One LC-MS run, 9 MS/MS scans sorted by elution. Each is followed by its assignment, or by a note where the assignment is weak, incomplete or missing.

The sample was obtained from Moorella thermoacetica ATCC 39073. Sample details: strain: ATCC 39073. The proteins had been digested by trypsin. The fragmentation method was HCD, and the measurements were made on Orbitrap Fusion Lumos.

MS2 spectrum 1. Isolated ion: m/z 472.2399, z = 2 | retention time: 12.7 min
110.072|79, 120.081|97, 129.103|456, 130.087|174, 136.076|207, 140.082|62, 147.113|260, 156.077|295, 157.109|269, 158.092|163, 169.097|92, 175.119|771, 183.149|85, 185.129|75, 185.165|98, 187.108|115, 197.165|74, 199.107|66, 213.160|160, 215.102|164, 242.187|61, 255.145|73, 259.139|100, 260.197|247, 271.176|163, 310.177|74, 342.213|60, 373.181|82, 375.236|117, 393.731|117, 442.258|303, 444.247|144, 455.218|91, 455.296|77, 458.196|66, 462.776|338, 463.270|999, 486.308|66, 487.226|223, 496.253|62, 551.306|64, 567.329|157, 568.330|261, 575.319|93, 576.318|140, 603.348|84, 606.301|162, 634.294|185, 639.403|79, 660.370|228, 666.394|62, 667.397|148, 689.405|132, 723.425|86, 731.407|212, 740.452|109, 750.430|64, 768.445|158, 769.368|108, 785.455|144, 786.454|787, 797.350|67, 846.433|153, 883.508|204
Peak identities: [(129.103, "y1-H2O"), (147.113, "y1"), (487.226, "b4"), (136.076, "immonium Y"), (634.294, "b5"), (130.087, "y1-NH3"), (606.301, "a5"), (120.081, "immonium F"), (373.181, "b3"), (310.177, "y2"), (797.350, "b6")]
Shortlist: {"RTDNFYK": 0.55, "none of these": 0.45}

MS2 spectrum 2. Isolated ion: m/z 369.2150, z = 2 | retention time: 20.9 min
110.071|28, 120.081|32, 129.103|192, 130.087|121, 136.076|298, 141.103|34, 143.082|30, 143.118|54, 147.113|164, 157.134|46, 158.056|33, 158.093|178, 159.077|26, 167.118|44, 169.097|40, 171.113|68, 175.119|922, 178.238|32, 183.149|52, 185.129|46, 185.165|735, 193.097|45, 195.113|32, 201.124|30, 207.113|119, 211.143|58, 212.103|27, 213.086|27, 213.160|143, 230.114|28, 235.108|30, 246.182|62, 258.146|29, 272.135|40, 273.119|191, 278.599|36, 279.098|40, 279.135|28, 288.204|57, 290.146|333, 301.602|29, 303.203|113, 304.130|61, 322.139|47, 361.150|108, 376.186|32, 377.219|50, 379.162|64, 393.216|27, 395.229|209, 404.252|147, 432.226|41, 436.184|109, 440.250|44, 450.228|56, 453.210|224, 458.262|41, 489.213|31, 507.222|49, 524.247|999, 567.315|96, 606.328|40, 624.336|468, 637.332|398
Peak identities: [(624.336, "y6"), (136.076, "immonium Y"), (129.103, "y1-H2O"), (147.113, "y1"), (404.252, "y4"), (130.087, "y1-NH3"), (303.203, "y3"), (567.315, "y5"), (171.113, "b2"), (379.162, "int GYTG"), (246.182, "y2"), (304.130, "int GYT-H2O"), (143.118, "a2"), (322.139, "int GYT"), (606.328, "y6-H2O"), (258.146, "int TGV")]
Shortlist: {"LGYTGVK": 0.98}
Stretches of unproven order: none

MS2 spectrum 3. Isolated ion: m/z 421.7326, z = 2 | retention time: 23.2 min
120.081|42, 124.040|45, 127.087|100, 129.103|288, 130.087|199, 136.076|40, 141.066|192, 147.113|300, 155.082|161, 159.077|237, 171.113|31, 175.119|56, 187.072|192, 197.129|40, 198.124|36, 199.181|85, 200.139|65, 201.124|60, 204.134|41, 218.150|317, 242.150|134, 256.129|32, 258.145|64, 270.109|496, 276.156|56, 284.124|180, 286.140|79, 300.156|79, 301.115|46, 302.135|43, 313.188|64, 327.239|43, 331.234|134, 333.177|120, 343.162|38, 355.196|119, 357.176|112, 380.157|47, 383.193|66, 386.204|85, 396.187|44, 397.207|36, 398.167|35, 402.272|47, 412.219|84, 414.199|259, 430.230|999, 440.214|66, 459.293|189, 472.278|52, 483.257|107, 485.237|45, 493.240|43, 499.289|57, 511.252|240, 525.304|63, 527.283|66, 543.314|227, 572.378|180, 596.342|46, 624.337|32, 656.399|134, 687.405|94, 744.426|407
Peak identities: [(430.230, "y4"), (147.113, "y1"), (129.103, "y1-H2O"), (159.077, "a2"), (543.314, "y5"), (130.087, "y1-NH3"), (187.072, "b2"), (284.124, "int PGE"), (656.399, "y6"), (333.177, "y3"), (412.219, "y4-H2O"), (300.156, "b3"), (258.145, "y2-H2O"), (525.304, "y5-H2O"), (276.156, "y2"), (397.207, "int LPGE")]
Shortlist: {"GEILPGEK": 0.90}
Stretches of unproven order: G1-E2

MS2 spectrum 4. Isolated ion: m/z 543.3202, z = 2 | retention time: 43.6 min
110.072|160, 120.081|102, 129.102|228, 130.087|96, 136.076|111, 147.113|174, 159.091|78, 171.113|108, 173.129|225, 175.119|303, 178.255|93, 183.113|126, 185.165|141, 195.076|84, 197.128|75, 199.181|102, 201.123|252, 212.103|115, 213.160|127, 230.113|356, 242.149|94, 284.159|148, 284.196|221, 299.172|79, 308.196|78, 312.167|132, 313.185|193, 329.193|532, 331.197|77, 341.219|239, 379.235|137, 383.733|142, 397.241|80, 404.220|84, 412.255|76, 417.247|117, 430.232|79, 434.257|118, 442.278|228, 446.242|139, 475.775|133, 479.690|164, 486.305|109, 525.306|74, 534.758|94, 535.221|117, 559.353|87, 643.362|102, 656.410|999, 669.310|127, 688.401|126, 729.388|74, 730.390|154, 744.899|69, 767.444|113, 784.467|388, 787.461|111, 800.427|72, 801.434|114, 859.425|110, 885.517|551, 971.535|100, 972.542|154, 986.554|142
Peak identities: [(656.410, "y6"), (885.517, "y8"), (329.193, "y3"), (784.467, "y7"), (230.113, "int TQ"), (175.119, "y1"), (201.123, "b2"), (442.278, "y4"), (173.129, "a2"), (284.159, "b3-H2O"), (383.733, "y7-H2O++"), (312.167, "y3-NH3"), (183.113, "b2-H2O"), (434.257, "y8-H2O++"), (212.103, "int TQ-H2O"), (767.444, "y7-NH3"), (242.149, "int QI"), (430.232, "b4"), (525.306, "b5-H2O")]
Shortlist: {"VTTQITLPGR": 0.98}
Stretches of unproven order: V1-T2, I5-T6, P8-G9

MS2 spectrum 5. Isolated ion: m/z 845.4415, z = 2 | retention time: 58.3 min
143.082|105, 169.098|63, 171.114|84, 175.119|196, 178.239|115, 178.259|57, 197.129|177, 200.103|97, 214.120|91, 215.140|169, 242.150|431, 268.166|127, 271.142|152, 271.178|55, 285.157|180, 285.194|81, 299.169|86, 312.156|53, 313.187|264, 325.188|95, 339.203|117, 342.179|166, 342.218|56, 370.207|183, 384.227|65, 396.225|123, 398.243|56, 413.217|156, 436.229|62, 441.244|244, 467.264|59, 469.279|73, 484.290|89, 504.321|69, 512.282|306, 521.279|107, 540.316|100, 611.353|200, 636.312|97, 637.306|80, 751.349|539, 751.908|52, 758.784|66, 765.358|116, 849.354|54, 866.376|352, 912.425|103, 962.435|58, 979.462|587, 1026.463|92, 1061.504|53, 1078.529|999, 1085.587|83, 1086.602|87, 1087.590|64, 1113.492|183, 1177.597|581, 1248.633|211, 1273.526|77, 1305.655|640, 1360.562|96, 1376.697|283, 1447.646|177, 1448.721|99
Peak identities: -
Shortlist: no peptide assigned
Several fragments fit a peptide of similar m/z: AAVAAGAVVIDNSNNFR/2 at m/z 844.94, with b2 143.082, y1 175.119, b3 242.150, b4 313.187, b5 384.227, y3 436.229, b6 441.244, b7 512.282, b8 611.353, y5 637.306, y6 751.349, y7 866.376, y8 979.462, y9 1078.529, y10 1177.597, y11 1248.633, y12 1305.655, y13 1376.697

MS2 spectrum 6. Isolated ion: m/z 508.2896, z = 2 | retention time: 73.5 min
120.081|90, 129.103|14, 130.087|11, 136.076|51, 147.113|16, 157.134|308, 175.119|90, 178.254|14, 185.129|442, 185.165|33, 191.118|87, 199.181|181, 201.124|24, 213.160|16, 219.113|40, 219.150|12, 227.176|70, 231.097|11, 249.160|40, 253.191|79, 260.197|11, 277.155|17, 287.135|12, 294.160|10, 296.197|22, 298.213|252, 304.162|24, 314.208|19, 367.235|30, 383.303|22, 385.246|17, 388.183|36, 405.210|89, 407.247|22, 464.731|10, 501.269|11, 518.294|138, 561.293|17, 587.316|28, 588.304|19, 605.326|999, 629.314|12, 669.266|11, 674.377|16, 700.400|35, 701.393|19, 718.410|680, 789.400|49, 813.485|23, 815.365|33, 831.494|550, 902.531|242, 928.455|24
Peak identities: -
Shortlist: no peptide assigned
Several fragments fit a peptide of similar m/z: LALLSLTER/2 at m/z 508.31, with y1 175.119, b2 185.129, b3 298.213, y2 304.162, y3 405.210, y4 518.294, y5 605.326, y6 718.410, y7 831.494, y8 902.531

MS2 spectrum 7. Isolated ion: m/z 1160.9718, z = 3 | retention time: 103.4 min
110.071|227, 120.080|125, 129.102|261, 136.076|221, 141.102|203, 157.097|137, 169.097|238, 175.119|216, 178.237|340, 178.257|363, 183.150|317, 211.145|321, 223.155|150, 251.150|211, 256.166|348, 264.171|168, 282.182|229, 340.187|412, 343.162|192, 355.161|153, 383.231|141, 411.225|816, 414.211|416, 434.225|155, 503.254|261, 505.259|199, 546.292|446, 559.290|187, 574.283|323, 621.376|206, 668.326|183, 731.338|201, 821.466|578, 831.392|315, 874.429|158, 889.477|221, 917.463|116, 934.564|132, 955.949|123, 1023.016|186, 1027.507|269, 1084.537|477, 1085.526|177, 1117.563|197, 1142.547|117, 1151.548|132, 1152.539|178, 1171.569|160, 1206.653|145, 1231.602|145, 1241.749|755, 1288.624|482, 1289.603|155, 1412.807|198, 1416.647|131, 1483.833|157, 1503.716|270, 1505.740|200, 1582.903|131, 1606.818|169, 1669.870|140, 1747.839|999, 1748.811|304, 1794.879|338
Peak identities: [(1241.749, "y12"), (821.466, "y8"), (256.166, "b3"), (129.102, "a2"), (110.071, "immonium H"), (136.076, "immonium Y"), (621.376, "y12++"), (1412.807, "y14"), (343.162, "int VGAD"), (559.290, "int PGVYAA"), (1483.833, "y15"), (1206.653, "y25++"), (157.097, "b2"), (934.564, "y9"), (1582.903, "y16")]
Shortlist: {"GVVVGADLSTGLPGVYAAGDVVAGNPPLLPHAAIQGK": 0.90}
Stretches of unproven order: G1-V2, V4-L12, P13-V21, G24-N25, P26-L28, P30-K37

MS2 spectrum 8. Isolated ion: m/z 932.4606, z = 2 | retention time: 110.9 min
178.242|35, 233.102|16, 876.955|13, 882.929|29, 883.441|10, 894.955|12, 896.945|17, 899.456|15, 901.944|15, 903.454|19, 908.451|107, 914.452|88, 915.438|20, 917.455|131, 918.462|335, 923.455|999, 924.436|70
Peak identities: -
Shortlist: no peptide assigned

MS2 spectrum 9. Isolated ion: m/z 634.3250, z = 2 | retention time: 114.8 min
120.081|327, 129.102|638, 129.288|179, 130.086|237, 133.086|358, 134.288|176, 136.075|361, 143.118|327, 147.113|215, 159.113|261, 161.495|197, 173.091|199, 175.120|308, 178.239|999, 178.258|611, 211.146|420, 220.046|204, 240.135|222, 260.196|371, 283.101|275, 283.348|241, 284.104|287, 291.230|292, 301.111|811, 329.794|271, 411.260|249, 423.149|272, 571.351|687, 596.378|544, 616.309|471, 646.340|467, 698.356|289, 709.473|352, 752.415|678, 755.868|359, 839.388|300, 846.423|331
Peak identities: -
Shortlist: unidentified